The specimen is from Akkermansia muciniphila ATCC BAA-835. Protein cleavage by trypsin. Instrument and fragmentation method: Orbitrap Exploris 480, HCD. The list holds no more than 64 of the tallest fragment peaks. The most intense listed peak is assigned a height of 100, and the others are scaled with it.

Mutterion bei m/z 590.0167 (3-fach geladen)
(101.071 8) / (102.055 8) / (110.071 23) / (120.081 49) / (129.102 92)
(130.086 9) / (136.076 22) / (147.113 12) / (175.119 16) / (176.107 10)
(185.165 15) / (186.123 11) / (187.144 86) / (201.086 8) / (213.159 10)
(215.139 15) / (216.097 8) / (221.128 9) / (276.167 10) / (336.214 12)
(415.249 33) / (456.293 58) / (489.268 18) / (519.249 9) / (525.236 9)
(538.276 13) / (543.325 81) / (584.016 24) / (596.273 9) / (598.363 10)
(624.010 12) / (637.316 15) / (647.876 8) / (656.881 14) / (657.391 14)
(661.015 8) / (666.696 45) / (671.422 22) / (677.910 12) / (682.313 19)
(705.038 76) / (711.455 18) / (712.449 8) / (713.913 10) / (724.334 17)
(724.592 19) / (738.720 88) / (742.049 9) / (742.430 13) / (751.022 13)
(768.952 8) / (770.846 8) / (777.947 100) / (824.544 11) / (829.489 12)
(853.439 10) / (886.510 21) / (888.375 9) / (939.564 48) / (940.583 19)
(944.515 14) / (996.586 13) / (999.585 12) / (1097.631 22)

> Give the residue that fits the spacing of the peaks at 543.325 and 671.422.
The spacing comes out at 128.097. That corresponds to lysine (K), residue mass 128.095.

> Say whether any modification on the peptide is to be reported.
No reportable modification.

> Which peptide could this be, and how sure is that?
TNIRLLLDGTKSPIAR
Probability correct: 0.90

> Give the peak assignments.
543.325 y5+ | 456.293 y4+ | 939.564 b8+ | 415.249 y8++ | 584.016 precursor-H2O+++ | 671.422 y6+ | 1097.631 b10+ | 711.455 b6+ | 175.119 y1+ | 944.515 y9+ | 656.881 b12++ | 996.586 b9+ | 829.489 y8+ | 336.214 y6++ | 824.544 b7+ | 598.363 b5+ | 647.876 b12-H2O++ | 216.097 b2+